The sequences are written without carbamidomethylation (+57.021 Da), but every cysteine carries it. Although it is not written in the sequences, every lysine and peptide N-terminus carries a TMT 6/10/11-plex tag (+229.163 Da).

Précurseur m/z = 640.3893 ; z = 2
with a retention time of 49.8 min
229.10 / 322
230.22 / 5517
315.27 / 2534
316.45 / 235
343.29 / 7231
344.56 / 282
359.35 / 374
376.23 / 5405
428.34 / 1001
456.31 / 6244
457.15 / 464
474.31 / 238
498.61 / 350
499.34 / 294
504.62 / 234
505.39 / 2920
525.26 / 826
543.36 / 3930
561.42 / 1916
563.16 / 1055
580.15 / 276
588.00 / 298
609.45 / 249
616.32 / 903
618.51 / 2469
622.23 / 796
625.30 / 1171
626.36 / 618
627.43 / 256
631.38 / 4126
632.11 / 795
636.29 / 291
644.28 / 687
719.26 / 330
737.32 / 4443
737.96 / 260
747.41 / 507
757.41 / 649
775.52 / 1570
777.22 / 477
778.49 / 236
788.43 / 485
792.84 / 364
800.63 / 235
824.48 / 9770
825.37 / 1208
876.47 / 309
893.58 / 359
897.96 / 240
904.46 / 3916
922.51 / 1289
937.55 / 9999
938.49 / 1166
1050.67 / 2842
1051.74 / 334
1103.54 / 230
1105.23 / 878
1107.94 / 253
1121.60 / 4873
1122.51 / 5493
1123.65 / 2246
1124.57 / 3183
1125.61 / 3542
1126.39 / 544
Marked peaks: 376.23 y1+, 505.39 y2+, 636.29 y3+, 737.32 y4+, 824.48 y5+, 937.55 y6+, 343.29 b1+, 456.31 b2+, 543.36 b3+, 644.28 b4+, 775.52 b5+, 904.46 b6+, 359.35 y1-NH3+, 525.26 b3-H2O+, 757.41 b5-H2O+, 315.27 a1+, 428.34 a2+, 876.47 a6+, 631.38 p-H2O++, 457.15 b2+ isotope, 825.37 y5+ isotope, 938.49 y6+ isotope
ID: LLSTMEK (prob. 0.99)
Modifications: only the fixed ones; Precursor error: +1.4 ppm; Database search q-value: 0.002; Taxon: Mus musculus

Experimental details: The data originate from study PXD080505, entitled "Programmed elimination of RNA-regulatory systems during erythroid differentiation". Species in the dataset: Homo sapiens and Mus musculus. The study asks how the CTLH (GID) ubiquitin ligase complex, directed by YPEL5, eliminates RNA-regulatory proteins during late erythropoiesis. These runs are the 12 basic reversed-phase fractions of one TMT-multiplexed proteomics experiment on sorted blood reticulocytes, apparently comparing mice deficient in UBE2H or MAEA (CTLH pathway components) with controls. Sample conditions: material: sorted blood reticulocytes; method: TMT multiplexed, SPS-MS3 with FAIMS; fraction: BPRP fraction 03. The peptides come from proteins digested with trypsin. Peptide fragmentation: CID. Low-resolution MS/MS; allow 0.5 m/z on fragment masses.